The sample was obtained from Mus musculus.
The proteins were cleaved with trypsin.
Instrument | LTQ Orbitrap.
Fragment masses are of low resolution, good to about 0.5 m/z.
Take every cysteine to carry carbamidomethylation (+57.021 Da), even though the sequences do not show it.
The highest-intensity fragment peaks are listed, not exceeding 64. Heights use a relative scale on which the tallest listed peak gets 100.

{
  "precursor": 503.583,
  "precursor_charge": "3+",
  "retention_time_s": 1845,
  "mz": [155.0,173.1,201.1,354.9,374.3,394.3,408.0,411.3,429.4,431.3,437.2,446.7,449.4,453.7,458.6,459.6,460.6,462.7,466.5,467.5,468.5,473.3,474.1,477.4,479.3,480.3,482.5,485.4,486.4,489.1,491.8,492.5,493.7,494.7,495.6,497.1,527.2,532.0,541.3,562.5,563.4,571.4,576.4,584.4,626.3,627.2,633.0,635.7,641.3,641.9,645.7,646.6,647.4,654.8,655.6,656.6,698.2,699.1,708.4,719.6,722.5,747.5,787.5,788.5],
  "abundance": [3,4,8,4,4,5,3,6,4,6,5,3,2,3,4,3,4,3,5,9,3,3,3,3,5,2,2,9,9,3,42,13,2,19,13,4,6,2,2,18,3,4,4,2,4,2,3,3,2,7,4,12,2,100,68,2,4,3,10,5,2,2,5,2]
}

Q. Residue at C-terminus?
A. Arginine [R].

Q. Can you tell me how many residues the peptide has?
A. 13 amino acid residues.

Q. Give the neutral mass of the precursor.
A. It comes to 1507.727 Da, via (m/z − 1.00728) × 3.

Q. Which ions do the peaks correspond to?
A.
576.4 → y4
787.5 → y6
562.5 → y9++
654.8 → y11++
201.1 → b2
722.5 → b7
467.5 → b9++
173.1 → a2
788.5 → y6 13C

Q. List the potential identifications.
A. AEGQAHQPNFTFR(+6) [0.99]

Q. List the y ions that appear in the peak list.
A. y4, y6, y9 and y11.